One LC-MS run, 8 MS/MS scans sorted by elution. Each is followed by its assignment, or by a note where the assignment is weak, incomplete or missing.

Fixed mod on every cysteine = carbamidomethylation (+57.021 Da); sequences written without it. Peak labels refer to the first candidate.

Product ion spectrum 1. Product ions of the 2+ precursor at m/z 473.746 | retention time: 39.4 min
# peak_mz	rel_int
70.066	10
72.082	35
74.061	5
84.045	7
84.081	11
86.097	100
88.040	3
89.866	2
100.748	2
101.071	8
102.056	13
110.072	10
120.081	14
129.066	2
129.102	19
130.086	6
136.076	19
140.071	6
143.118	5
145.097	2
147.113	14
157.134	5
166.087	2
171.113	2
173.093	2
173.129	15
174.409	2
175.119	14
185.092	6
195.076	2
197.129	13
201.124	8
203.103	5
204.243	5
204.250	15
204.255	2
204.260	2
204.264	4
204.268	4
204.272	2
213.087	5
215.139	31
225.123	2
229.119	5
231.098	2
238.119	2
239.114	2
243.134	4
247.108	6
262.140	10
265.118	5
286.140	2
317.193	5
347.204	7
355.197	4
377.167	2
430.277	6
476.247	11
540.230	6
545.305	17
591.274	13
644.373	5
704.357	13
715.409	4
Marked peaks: 175.119 [y1], 347.204 [y3], 476.247 [y4], 591.274 [y5], 704.357 [y6], 243.134 [b2], 225.123 [b2-H2O], 102.056 [a1], 215.139 [a2], 74.061 [imm. T], 84.045 [imm. E-H2O], 86.097 [imm. L/I], 88.040 [imm. D]
Best candidate: EILDEATR
Certainty: 85%
Cleavages seen: 5 of 7
Measured neutral mass: 945.477 Da

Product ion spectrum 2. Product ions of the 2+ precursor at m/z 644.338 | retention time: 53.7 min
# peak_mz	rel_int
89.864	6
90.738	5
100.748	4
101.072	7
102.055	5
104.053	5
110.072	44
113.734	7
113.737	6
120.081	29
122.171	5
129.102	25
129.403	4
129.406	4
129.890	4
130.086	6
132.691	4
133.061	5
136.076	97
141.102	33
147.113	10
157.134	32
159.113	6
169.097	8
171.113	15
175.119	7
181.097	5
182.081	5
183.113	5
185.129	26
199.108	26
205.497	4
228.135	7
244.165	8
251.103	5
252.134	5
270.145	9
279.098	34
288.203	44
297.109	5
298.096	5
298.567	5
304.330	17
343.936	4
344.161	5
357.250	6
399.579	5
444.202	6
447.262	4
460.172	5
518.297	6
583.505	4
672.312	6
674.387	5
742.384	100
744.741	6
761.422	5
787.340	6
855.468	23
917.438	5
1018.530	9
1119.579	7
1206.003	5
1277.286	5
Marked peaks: 175.119 [y1], 288.203 [y2], 742.384 [y6], 855.468 [y7], 1018.530 [y8], 1119.579 [y9], 169.097 [b2], 270.145 [b3], 252.134 [b3-H2O], 141.102 [a2], 171.113 [int. PT-CO], 181.097 [int. PT-H2O], 199.108 [int. PT], 101.072 [imm. Q], 136.076 [imm. Y]
Best candidate: APTYLPQNDLR
Certainty: 95%
Cleavages seen: 6 of 10
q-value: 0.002
Measured neutral mass: 1286.661 Da

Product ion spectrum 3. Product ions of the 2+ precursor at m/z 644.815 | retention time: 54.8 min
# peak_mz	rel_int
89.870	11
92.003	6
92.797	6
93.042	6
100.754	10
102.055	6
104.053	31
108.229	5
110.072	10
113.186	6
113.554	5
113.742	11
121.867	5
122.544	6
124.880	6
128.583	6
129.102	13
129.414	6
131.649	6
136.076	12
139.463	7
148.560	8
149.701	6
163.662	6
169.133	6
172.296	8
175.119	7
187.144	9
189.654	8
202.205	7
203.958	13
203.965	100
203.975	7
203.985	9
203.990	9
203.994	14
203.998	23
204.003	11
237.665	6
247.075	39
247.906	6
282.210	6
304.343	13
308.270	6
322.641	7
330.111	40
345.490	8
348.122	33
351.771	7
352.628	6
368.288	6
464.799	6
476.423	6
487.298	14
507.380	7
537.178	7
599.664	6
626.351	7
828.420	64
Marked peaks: 175.119 [y1], 487.298 [y4], 828.420 [y7], 247.075 [b2], 348.122 [b3], 330.111 [b3-H2O], 102.055 [imm. E], 104.053 [imm. M]
Best candidate: MDTLPEDIQAR
Certainty: 75%
Measured neutral mass: 1287.615 Da

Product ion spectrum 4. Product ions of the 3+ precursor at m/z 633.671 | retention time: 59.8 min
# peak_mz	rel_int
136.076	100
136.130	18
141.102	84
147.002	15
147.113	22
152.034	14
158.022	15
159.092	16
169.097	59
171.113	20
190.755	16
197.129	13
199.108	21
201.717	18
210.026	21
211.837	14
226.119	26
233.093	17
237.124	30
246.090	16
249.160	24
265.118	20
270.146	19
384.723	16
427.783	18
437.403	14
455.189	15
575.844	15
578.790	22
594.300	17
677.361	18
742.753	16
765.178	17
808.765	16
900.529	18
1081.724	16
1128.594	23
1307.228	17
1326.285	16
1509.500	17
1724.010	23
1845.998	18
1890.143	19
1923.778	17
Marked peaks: 147.113 [y1], 1128.594 [y10], 677.361 [y12++], 169.097 [b2], 270.146 [b3], 384.723 [y7-H2O++], 141.102 [a2], 455.189 [int. PQND], 136.076 [imm. Y]
Best candidate: APTYLPQNDLRVPTGEK
Certainty: 50%
Measured neutral mass: 1897.991 Da

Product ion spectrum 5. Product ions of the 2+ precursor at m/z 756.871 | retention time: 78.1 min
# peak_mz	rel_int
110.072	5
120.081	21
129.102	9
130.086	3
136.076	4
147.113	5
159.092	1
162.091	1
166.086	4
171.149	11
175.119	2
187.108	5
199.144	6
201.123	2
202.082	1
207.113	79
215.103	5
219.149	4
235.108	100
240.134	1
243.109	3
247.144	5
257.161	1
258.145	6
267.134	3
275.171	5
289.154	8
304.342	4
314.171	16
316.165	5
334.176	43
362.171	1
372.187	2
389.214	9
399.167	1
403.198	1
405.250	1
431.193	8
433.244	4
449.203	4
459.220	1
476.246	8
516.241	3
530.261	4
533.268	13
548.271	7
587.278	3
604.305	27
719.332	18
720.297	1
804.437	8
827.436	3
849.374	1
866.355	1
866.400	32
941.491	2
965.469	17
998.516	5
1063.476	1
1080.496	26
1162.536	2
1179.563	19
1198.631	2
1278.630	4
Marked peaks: 147.113 [y1], 459.220 [y8++], 1080.496 [y9], 1179.563 [y10], 1278.630 [y11], 235.108 [b2], 334.176 [b3], 433.244 [b4], 129.102 [y1-H2O], 130.086 [y1-NH3], 1063.476 [y9-NH3], 1162.536 [y10-NH3], 316.165 [b3-H2O], 207.113 [a2], 405.250 [a4], 171.149 [int. VV-CO], 187.108 [int. SV], 199.144 [int. VV], 110.072 [imm. H], 120.081 [imm. F], 136.076 [imm. Y]
Best candidate: FSVVYFTAGCHPK
Certainty: 65%
Measured neutral mass: 1511.727 Da

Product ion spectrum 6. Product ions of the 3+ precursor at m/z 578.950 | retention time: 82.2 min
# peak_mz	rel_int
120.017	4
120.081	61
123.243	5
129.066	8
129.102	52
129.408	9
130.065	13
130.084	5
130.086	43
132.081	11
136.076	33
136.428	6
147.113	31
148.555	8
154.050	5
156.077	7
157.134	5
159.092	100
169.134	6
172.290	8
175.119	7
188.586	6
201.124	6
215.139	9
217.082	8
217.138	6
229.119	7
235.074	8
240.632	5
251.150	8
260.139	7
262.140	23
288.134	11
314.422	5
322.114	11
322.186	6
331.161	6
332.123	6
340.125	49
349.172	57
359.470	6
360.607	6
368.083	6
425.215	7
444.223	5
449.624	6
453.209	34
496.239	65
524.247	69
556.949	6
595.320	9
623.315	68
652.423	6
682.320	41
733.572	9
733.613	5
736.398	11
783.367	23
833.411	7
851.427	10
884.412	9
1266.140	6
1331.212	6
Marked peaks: -
Best candidate: no confident match
Measured neutral mass: 1733.828 Da

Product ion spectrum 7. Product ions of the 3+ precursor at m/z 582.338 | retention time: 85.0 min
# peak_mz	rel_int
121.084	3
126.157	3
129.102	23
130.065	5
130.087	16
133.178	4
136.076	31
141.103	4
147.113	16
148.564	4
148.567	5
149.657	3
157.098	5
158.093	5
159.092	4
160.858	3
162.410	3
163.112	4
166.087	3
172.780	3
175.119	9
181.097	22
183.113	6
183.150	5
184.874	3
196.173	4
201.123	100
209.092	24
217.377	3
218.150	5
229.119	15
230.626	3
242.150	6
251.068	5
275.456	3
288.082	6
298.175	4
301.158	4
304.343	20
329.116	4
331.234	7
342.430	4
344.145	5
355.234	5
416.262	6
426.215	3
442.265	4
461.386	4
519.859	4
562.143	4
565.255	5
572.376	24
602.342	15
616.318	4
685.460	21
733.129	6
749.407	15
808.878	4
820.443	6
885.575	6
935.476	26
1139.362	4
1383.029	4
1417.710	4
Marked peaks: -
Best candidate: unassigned
Measured neutral mass: 1743.992 Da

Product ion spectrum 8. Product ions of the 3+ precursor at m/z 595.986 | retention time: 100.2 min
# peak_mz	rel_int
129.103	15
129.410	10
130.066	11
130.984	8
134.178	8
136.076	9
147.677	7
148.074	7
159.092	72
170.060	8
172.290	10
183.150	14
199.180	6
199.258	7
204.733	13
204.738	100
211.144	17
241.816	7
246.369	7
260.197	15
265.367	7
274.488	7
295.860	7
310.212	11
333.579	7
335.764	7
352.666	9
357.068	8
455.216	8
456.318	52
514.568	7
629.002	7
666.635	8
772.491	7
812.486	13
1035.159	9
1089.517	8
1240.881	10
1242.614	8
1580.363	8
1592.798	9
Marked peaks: -
Best candidate: unidentified
Measured neutral mass: 1784.936 Da

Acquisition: The proteins had been digested by trypsin. Instrument | Q Exactive.